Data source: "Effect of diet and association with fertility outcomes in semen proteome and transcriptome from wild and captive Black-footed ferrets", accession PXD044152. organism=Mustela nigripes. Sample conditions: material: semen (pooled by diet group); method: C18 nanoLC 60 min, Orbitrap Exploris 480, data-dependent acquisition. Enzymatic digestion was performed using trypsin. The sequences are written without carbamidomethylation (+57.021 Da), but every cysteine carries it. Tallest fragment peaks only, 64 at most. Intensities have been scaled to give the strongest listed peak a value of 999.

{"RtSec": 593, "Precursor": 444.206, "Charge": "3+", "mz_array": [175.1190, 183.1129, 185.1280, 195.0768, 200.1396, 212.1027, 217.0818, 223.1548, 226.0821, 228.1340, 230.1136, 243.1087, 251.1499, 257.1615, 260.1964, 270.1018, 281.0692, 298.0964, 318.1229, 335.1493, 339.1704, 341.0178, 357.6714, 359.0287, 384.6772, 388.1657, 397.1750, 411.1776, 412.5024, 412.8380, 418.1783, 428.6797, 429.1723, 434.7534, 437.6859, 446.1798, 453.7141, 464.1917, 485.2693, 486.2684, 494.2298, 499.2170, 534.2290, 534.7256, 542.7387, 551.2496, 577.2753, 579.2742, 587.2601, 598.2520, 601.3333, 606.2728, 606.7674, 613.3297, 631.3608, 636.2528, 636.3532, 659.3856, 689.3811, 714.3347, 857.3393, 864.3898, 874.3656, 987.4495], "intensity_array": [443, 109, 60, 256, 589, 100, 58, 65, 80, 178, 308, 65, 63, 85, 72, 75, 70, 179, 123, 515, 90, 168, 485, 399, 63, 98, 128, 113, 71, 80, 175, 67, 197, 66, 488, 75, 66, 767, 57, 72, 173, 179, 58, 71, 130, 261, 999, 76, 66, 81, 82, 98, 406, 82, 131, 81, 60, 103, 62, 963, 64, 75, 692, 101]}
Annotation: [(175.1190, "y1"), (335.1493, "y2"), (464.1917, "y3"), (577.2753, "y4"), (714.3347, "y5"), (357.6714, "y5++"), (874.3656, "y6"), (437.6859, "y6++"), (987.4495, "y7"), (494.2298, "y7++"), (551.2496, "y8++"), (230.1136, "b2"), (318.1229, "y2-NH3"), (446.1798, "y3-H2O"), (857.3393, "y6-NH3"), (428.6797, "y6-H2O++"), (429.1723, "y6-NH3++"), (542.7387, "y8-NH3++"), (606.2728, "y9-H2O++"), (606.7674, "y9-NH3++"), (212.1027, "b2-H2O"), (200.1396, "internal-NL-CO"), (223.1548, "internal-HI-CO"), (228.1340, "internal-NL"), (243.1087, "internal-QN"), (251.1499, "internal-HI"), (270.1018, "internal-CH-CO"), (298.0964, "internal-CH"), (388.1657, "internal-NLC"), (411.1776, "internal-LCH")]
Leading candidate: TQNLCHIECR
Est. probability: 99%
Calculated monoisotopic mass: 1329.5918 Da; Backbone bonds with an ion: 8 of 9; Observed mass: 1329.596 Da